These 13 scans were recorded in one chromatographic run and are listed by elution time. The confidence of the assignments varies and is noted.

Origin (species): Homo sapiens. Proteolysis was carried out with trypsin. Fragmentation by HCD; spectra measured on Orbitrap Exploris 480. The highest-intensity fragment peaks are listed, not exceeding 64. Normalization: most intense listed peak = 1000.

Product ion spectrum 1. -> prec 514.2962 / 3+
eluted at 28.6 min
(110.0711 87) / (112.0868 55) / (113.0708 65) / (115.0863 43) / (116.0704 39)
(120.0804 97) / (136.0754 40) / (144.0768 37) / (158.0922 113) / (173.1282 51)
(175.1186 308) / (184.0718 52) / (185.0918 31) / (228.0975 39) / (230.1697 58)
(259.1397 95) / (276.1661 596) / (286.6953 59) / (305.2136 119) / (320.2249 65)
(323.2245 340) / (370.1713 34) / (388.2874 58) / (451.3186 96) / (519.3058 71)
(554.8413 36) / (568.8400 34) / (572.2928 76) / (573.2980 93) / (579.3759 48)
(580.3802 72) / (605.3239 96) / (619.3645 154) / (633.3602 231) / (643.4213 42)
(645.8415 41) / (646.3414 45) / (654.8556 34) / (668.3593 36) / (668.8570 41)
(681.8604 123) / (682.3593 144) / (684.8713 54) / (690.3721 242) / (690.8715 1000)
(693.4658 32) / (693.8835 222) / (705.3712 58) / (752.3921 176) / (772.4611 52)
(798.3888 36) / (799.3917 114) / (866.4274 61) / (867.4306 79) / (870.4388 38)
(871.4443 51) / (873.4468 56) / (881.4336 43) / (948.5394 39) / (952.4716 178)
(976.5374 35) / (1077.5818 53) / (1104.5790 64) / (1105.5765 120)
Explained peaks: 175.12 y1; 276.17 y2; 605.32 y5; 752.39 y6; 881.43 y7; 952.47 y8; 519.31 b6 2+; 568.84 b7 2+; 633.36 b8 2+; 158.09 y1-NH3; 259.14 y2-NH3; 286.70 b2-NH3 2+; 643.42 b3-NH3; 772.46 b4-NH3; 112.09 immonium R-NH3; 120.08 immonium F; 305.21 tag ion
Proposed sequence: [TMTpro]-KRAEFTVETR
P(correct): 0.98
Close rivals: none
Mods: a TMTpro tag on the N-terminus
Calculated mass: 1539.8694 Da
Cleavages seen: 8 of 9
From protein: Filamin-A (FLNA, P21333)
Observed mass: 1539.867 Da

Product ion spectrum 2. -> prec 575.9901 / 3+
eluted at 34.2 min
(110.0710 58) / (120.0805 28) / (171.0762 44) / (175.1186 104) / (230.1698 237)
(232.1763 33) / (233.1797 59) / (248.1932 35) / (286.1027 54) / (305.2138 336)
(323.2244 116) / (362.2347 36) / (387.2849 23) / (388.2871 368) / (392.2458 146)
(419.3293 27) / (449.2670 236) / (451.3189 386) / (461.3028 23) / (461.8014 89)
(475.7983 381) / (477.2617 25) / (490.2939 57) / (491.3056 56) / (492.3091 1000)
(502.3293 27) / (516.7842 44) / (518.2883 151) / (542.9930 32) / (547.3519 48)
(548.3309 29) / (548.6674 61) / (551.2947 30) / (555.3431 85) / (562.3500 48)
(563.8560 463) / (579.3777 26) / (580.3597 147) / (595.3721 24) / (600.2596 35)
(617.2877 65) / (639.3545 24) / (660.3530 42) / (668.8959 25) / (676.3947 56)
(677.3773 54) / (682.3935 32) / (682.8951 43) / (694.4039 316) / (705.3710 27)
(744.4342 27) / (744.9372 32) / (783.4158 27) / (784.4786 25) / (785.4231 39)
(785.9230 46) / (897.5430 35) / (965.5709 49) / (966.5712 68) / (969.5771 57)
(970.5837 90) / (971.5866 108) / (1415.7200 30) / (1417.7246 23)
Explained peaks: 451.32 y1; 580.36 y2; 694.40 y3; 563.86 y4 2+; 639.35 y5 2+; 392.25 b1; 449.27 b2; 600.26 b3; 516.78 b4 2+; 562.35 y2-H2O; 676.39 y3-H2O; 677.38 y3-NH3; 555.34 y4-NH3 2+; 305.21 tag ion
Proposed sequence: [TMTpro]-SGC[Trioxidation]K[TMTpro]NEK[TMTpro]
P(correct): 0.90
Close rivals: none
Mods: a TMTpro tag on the N-terminus, trioxidation on C3, a TMTpro tag on K4 and a TMTpro tag on K7
Calculated mass: 1724.9549 Da
Cleavages seen: 6 of 6
From protein: Cytoplasmic dynein 1 heavy chain 1 (DYNC1H1, Q14204)
Observed mass: 1724.948 Da

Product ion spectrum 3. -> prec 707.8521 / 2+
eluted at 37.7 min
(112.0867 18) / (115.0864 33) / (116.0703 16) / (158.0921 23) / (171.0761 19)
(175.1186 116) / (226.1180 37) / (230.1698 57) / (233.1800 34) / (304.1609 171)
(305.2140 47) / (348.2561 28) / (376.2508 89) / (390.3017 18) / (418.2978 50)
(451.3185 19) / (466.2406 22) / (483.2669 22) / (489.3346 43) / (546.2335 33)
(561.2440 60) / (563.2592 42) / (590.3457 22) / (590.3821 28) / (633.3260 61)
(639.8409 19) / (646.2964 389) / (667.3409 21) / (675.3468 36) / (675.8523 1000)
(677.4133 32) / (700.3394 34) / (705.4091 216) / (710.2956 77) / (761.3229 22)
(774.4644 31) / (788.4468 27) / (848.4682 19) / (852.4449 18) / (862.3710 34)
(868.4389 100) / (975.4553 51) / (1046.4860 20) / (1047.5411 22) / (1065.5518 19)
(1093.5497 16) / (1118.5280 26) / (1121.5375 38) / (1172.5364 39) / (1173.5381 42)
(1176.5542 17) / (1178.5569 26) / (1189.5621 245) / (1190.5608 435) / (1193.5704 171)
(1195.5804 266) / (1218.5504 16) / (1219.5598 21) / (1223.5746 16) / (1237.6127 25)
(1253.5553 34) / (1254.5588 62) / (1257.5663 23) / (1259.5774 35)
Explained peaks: 175.12 y1; 710.30 y5; 376.25 b1; 489.33 b2; 590.38 b3; 705.41 b4; 868.44 b5; 1093.55 b7; 158.09 y1-NH3; 483.27 y4-CH4SO; 646.30 y5-CH4SO; 761.32 y6-CH4SO; 862.37 y7-CH4SO; 975.46 y8-CH4SO; 348.26 a1; 677.41 a4; 1065.55 a7; 675.85 p-CH4SO 2+; 112.09 immonium R-NH3; 305.21 tag ion
Proposed sequence: [TMTpro]-ALTDM[Dioxidation]PQM[Oxidation]R
P(correct): 0.90
Close rivals: none
Mods: a TMTpro tag on the N-terminus, dioxidation on M5 and oxidation on M8
Calculated mass: 1413.6917 Da
Cleavages seen: 7 of 8
From protein: Fibrinogen alpha chain (FGA, P02671)
Observed mass: 1413.690 Da

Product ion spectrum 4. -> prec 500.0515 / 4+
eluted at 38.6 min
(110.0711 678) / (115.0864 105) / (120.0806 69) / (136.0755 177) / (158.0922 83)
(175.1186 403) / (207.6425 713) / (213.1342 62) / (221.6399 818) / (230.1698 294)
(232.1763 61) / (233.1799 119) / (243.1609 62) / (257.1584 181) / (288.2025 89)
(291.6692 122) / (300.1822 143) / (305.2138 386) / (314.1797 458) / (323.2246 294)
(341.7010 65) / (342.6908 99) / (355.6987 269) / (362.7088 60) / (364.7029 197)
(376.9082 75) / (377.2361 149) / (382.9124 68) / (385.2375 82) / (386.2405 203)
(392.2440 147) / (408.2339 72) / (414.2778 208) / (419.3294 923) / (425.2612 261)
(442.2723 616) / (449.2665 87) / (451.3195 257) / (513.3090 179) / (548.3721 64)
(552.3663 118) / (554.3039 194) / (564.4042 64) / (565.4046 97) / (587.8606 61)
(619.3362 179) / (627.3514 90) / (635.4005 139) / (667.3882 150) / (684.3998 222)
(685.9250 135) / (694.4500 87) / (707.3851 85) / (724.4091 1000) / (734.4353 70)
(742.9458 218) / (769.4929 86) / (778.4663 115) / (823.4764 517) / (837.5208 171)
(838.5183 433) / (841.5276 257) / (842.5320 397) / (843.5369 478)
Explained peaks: no ion series assigned
Proposed sequence: unknown
Observed mass: 1996.177 Da

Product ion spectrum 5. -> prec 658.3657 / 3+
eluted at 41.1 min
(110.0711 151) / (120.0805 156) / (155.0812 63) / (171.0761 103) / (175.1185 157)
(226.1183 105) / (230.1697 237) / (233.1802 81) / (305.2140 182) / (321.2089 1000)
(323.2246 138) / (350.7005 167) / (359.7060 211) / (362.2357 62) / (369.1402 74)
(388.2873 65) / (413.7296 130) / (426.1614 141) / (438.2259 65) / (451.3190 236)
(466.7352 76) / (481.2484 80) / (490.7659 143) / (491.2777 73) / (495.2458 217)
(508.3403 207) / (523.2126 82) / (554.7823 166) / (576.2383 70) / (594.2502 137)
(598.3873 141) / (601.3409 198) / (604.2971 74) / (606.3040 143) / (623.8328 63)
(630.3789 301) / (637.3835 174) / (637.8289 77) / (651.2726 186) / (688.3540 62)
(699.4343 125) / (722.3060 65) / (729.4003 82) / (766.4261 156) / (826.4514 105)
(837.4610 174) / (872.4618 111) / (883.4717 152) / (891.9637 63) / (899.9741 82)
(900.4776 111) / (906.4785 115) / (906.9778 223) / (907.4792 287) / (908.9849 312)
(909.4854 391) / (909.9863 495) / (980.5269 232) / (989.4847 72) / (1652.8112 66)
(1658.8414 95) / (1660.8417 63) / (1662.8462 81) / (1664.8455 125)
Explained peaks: 451.32 y1; 598.39 y2; 699.43 y3; 362.24 b1; 637.83 b10 2+; 688.35 b11 2+; 110.07 immonium H; 120.08 immonium F; 305.21 tag ion
Proposed sequence: [TMTpro]-GFGRGGAE[Methyl]SHTFK[TMTpro]
P(correct): 0.25
Close rivals: [TMTpro]-GFGR[Methyl]GGAESHTFK[TMTpro], probability 0.10
Observed mass: 1972.075 Da

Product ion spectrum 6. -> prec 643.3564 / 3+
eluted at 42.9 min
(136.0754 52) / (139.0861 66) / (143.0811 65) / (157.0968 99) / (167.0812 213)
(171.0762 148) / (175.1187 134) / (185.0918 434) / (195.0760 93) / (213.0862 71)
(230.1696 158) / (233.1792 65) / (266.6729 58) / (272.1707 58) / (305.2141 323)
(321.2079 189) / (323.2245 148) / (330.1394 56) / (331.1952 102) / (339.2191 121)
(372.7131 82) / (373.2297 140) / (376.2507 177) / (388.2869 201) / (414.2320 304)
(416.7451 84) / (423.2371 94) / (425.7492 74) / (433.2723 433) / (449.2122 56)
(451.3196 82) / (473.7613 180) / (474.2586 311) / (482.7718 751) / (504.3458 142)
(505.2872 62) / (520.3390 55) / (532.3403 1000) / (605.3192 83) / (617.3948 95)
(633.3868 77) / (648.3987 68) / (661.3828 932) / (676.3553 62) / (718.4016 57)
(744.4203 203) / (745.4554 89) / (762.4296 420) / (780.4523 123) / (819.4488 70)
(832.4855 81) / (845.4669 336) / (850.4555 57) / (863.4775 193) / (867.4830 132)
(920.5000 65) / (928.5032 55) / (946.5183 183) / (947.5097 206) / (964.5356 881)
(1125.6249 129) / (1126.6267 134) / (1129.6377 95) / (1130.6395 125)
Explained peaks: 780.45 y4; 867.48 y5; 482.77 y6 2+; 376.25 b1; 433.27 b2; 532.34 b3; 661.38 b4; 762.43 b5; 863.48 b6; 330.14 y3-H2O; 850.46 y5-NH3; 947.51 y6-NH3; 473.76 y6-H2O 2+; 474.26 y6-NH3 2+; 744.42 b5-H2O; 845.47 b6-H2O; 946.52 b7-H2O; 504.35 a3; 633.39 a4; 964.54 p 2+; 157.10 internal-GV; 167.08 internal-PS-H2O; 185.09 internal-PS; 520.34 internal-SK[TMTpro]; 617.39 internal-PSK[TMTpro]; 648.40 internal-SK[TMTpro]Q; 745.46 internal-PSK[TMTpro]Q; 832.49 internal-PSK[TMTpro]QS; 305.21 tag ion
Proposed sequence: [TMTpro]-AGVETTTPSK[TMTpro]QSN
P(correct): 0.99
Close rivals: none
Mods: a TMTpro tag on the N-terminus and a TMTpro tag on K10
Calculated mass: 1927.0508 Da
Cleavages seen: 9 of 12
Observed mass: 1927.047 Da
Cleavage: one end was not made by the enzyme

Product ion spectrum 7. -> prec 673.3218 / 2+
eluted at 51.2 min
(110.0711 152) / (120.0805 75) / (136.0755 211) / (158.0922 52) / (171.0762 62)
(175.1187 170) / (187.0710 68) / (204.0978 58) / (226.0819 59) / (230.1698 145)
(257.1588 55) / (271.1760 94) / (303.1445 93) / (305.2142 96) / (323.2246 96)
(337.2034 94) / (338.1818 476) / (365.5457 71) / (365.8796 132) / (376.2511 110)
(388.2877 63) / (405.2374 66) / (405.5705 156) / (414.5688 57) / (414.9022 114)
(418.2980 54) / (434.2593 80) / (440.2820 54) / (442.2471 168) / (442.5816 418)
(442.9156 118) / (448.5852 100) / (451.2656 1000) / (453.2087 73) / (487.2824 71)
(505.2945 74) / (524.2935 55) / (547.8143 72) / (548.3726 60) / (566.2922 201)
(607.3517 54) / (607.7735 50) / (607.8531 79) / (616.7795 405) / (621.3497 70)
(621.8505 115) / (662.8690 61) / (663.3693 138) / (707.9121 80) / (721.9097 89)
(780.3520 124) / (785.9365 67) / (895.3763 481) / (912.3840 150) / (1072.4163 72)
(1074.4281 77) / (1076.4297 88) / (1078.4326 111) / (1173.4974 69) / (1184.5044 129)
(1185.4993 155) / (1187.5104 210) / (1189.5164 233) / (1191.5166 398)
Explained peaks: 451.27 y3; 566.29 y4; 912.38 y7; 434.26 b1; 505.29 b2; 780.35 b4; 895.38 b5; 607.77 b7 2+; 271.18 y2-NH3; 487.28 b2-H2O; 136.08 immonium Y; 305.21 tag ion
Proposed sequence: [TMTpro]-EAC[Carbamidomethyl]DDYRL
P(correct): 0.95
Close rivals: none
Mods: a TMTpro tag on the N-terminus and carbamidomethylation on C3
Calculated mass: 1344.6305 Da
Cleavages seen: 5 of 7
From protein: Matrix Gla protein (MGP, P08493)
Observed mass: 1344.629 Da
Cleavage: one end was not made by the enzyme

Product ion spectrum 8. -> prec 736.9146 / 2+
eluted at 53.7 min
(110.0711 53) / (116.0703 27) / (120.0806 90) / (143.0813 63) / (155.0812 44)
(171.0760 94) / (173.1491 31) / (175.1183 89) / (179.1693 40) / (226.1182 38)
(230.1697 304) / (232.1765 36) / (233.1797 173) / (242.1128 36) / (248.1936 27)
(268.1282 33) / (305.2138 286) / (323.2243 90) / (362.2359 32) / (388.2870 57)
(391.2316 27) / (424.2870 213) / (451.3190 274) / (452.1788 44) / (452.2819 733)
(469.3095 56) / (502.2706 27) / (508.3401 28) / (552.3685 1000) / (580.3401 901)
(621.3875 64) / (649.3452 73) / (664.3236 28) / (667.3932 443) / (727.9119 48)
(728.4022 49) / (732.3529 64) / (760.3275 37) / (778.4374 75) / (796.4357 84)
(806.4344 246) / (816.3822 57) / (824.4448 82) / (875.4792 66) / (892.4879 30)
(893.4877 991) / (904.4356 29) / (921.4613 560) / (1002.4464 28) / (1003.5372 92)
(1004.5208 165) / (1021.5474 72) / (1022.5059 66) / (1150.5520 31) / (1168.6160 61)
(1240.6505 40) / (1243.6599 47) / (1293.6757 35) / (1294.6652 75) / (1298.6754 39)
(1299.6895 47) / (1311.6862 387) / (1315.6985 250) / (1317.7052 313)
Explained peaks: 451.32 y1; 552.37 y2; 667.39 y3; 796.44 y4; 893.49 y5; 1021.55 y6; 452.28 b1; 580.34 b2; 806.43 b4; 921.46 b5; 1022.51 b6; 875.48 y5-H2O; 1003.54 y6-H2O; 502.27 y6-H2O 2+; 904.44 b5-NH3; 424.29 a1; 778.44 a4; 727.91 p-H2O 2+; 728.40 p-NH3 2+; 226.12 internal-QP; 120.08 immonium F; 305.21 tag ion
Proposed sequence: [TMTpro]-FQPEN[Deamidated]TK[TMTpro]
P(correct): 0.99
Close rivals: none
Mods: a TMTpro tag on the N-terminus, deamidation on N5 and a TMTpro tag on K7
Calculated mass: 1471.8168 Da
Cleavages seen: 6 of 6
From protein: Glia-derived nexin (SERPINE2, P07093)
Observed mass: 1471.815 Da

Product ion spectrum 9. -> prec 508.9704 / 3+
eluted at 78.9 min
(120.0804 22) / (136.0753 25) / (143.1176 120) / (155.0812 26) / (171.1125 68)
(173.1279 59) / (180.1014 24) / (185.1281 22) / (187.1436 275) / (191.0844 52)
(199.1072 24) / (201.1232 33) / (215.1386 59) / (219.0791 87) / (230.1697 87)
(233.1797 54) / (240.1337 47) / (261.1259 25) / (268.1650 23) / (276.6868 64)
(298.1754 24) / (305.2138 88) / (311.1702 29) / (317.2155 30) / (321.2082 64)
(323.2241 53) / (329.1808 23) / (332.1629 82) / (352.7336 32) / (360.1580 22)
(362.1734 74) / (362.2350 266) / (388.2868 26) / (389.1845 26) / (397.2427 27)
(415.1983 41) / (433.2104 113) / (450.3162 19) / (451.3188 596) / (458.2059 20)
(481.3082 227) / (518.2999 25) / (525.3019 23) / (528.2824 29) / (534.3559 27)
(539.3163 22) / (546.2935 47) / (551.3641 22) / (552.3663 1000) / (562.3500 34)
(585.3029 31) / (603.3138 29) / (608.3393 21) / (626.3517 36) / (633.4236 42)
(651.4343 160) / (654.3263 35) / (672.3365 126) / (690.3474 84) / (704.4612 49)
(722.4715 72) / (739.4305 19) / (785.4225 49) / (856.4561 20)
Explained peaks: 451.32 y1; 552.37 y2; 276.69 y2 2+; 651.43 y3; 722.47 y4; 215.14 b2; 362.17 b3; 433.21 b4; 546.29 b5; 603.31 b6; 690.35 b7; 534.36 y2-H2O; 633.42 y3-H2O; 317.22 y3-H2O 2+; 704.46 y4-H2O; 352.73 y4-H2O 2+; 298.18 b3-CH4SO; 415.20 b4-H2O; 528.28 b5-H2O; 539.32 b6-CH4SO; 585.30 b6-H2O; 626.35 b7-CH4SO; 672.34 b7-H2O; 739.43 b8-CH4SO; 785.42 b8-H2O; 856.46 b9-H2O; 187.14 a2; 518.30 a5; 143.12 internal-LG-CO; 171.11 internal-LG; 173.13 internal-SL-CO; 185.13 internal-AL; 191.08 internal-M[Oxidation]A-CO; 201.12 internal-SL; 219.08 internal-M[Oxidation]A; 261.13 internal-LM[Oxidation]; 329.18 internal-ALGS; 332.16 internal-LM[Oxidation]A; 389.18 internal-M[Oxidation]ALG; 305.21 tag ion
Proposed sequence: TLM[Oxidation]ALGSLAVTK[TMTpro]
P(correct): 0.99
Close rivals: none
Mods: oxidation on M3 and a TMTpro tag on K12
Calculated mass: 1523.8918 Da
Cleavages seen: 10 of 11
From protein: Transgelin (TAGLN, Q01995)
Observed mass: 1523.889 Da

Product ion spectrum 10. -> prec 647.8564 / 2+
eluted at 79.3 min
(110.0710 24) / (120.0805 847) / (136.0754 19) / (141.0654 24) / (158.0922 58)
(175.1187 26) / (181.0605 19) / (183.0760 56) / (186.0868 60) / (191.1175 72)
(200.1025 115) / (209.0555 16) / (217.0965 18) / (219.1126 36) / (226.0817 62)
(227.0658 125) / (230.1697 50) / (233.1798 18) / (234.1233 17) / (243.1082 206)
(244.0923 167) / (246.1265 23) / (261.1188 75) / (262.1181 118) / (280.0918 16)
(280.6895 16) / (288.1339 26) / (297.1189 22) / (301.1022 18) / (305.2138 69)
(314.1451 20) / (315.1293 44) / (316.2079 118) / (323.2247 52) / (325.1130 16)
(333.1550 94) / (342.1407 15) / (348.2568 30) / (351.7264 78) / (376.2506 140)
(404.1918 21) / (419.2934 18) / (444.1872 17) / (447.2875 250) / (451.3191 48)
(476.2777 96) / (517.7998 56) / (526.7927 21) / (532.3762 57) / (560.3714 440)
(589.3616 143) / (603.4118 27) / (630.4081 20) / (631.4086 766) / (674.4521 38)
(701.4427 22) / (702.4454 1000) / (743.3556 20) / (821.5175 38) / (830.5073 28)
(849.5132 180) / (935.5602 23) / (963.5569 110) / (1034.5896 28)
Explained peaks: 261.12 y2; 376.25 b1; 447.29 b2; 560.37 b3; 631.41 b4; 702.45 b5; 849.51 b6; 963.56 b7; 1034.59 b8; 243.11 y2-H2O; 244.09 y2-NH3; 314.15 y3-H2O; 315.13 y3-NH3; 348.26 a1; 419.29 a2; 532.38 a3; 603.41 a4; 674.45 a5; 821.52 a6; 935.56 a7; 158.09 internal-NA-CO; 186.09 internal-NA; 191.12 internal-AF-CO; 200.10 internal-AQ; 219.11 internal-AF; 234.12 internal-FN-CO; 262.12 internal-FN; 333.16 internal-AFN; 404.19 internal-AAFN; 120.08 immonium F; 305.21 tag ion
Proposed sequence: [TMTpro]-AALAAFNAQN
P(correct): 0.99
Close rivals: none
Mods: a TMTpro tag on the N-terminus
Calculated mass: 1293.7002 Da
Cleavages seen: 8 of 9
From protein: Alpha-2-HS-glycoprotein (AHSG, P02765)
Observed mass: 1293.698 Da
Cleavage: one end was not made by the enzyme

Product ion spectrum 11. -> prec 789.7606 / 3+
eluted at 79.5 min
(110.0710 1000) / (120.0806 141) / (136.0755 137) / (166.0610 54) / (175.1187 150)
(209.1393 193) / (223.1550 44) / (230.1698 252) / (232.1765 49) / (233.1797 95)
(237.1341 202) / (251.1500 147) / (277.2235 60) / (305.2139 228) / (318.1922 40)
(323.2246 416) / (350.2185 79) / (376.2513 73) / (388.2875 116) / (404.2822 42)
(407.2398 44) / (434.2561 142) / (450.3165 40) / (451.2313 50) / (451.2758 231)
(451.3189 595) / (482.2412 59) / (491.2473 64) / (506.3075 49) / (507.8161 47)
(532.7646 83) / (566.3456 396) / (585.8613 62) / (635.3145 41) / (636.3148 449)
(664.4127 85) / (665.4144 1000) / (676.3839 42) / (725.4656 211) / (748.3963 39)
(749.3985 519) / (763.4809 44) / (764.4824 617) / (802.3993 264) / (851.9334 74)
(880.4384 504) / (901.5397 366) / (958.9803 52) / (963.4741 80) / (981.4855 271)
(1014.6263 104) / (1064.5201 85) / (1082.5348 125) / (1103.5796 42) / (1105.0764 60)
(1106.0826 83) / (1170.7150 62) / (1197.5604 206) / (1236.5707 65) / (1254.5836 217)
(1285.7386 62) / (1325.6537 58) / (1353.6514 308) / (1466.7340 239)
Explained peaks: 451.32 y1; 566.35 y2; 665.41 y3; 764.48 y4; 901.54 y5; 451.28 y5 2+; 1014.63 y6; 507.82 y6 2+; 1170.72 y8; 585.86 y8 2+; 1285.74 y9; 434.26 b1; 636.31 b3; 749.40 b4; 880.44 b5; 981.49 b6; 1082.53 b7; 1197.56 b8; 1254.58 b9; 1353.65 b10; 1466.73 b11; 802.40 b12 2+; 851.93 b13 2+; 958.98 b15 2+; 963.47 b6-H2O; 1064.52 b7-H2O; 1236.57 b9-H2O; 1325.65 a10; 209.14 internal-HV-CO; 223.16 internal-IH-CO; 237.13 internal-HV; 251.15 internal-IH; 350.22 internal-VIH; 407.24 internal-GVIH; 451.23 internal-HVVD; 110.07 immonium H; 305.21 tag ion
Proposed sequence: [TMTpro]-ESDIMTTN[Deamidated]GVIHVVDK[TMTpro]
P(correct): 0.99
Close rivals: none
Mods: a TMTpro tag on the N-terminus, deamidation on N8 and a TMTpro tag on K16
Calculated mass: 2366.2649 Da
Cleavages seen: 14 of 15
From protein: Periostin (POSTN, Q15063)
Observed mass: 2366.260 Da

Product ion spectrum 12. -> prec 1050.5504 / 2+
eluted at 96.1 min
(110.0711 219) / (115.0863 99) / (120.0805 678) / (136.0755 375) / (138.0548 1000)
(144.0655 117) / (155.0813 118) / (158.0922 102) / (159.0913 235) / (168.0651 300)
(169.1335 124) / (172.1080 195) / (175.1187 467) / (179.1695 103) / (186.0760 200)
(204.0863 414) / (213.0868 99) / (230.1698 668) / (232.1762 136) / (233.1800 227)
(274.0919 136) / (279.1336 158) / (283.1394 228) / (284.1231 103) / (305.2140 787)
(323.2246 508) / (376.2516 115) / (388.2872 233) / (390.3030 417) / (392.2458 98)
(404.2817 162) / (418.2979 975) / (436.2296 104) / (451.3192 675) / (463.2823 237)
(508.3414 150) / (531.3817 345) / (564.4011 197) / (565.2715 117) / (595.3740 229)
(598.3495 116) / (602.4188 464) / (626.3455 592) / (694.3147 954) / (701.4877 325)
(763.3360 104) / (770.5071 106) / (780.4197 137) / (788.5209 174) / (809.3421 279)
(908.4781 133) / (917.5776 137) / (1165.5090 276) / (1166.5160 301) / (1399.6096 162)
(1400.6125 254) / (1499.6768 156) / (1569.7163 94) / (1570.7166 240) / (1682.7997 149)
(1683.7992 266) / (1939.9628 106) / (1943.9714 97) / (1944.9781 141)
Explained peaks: 175.12 y1; 436.23 y3; 565.27 y4; 694.31 y5; 809.34 y6; 1165.51 y10; 1399.61 y12; 1569.72 y14; 1682.80 y15; 418.30 b1; 531.38 b2; 602.42 b3; 701.49 b4; 788.52 b5; 158.09 y1-NH3; 770.51 b5-H2O; 917.58 b6-H2O; 390.30 a1; 120.08 immonium F; 305.21 tag ion; 1166.52 y10 13C; 1400.61 y12 13C; 1683.80 y15 13C
Proposed sequence: [TMTpro]-IIAVSFPSTAN[Deamidated]EENFR
P(correct): 0.99
Close rivals: none
Mods: a TMTpro tag on the N-terminus and deamidation on N11
Calculated mass: 2099.0860 Da
Cleavages seen: 11 of 15
From protein: Tensin-1 (TNS1, Q9HBL0)
Observed mass: 2099.086 Da

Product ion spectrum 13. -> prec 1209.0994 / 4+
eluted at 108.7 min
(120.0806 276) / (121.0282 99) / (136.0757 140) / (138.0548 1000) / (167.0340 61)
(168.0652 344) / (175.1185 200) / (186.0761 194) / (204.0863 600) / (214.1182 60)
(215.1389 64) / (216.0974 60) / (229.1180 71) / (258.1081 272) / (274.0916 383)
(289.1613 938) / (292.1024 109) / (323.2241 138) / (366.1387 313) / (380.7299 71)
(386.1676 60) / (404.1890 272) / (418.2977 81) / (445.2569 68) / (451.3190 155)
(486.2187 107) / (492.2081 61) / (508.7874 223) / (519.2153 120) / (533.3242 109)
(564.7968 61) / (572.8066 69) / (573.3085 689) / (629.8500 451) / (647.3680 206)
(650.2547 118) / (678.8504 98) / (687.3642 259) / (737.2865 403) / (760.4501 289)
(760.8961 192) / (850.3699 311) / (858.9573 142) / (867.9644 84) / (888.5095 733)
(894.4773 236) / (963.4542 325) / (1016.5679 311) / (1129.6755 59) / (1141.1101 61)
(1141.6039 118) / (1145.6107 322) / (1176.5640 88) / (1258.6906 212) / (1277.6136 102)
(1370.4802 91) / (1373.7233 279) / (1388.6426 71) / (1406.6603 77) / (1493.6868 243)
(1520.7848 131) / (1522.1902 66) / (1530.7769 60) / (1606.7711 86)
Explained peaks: 175.12 y1; 289.16 y2; 404.19 y3; 519.22 y4; 650.25 y5; 737.29 y6; 850.37 y7; 963.45 y8; 1176.56 y10; 1277.61 y11; 1406.66 y12; 1493.69 y13; 1606.77 y14; 418.30 b1; 533.32 b2; 647.37 b3; 760.45 b4; 888.51 b5; 1016.57 b6; 1145.61 b7; 1258.69 b8; 1373.72 b9; 1520.78 b10; 1388.64 y12-H2O; 214.12 internal-NV; 215.14 internal-LT; 216.10 internal-SQ; 229.12 internal-ID; 258.11 internal-QE; 386.17 internal-QQE; 486.22 internal-QEID; 492.21 internal-YQAE; 120.08 immonium F; 136.08 immonium Y
Proposed sequence: [TMTpro]-LDNLQQEIDFLTALYQAELSQMQTQISETNVILSMDN[Deamidated]NR at M+1
P(correct): 0.35
Close rivals: [TMTpro]-LDNLQQEIDFLTALYQAELSQMQ[Deamidated]TQISETNVILSMDN[Deamidated]NR, probability 0.10; [TMTpro]-LDNLQQEIDFLTALYQAELSQMQTQ[Deamidated]ISETNVILSMDN[Deamidated]NR, probability 0.10; [TMTpro]-LDNLQQEIDFLTALYQAELSQ[Deamidated]MQTQISETNVILSMDN[Deamidated]NR, probability 0.10
Observed mass: 4832.368 Da (M+1 peak)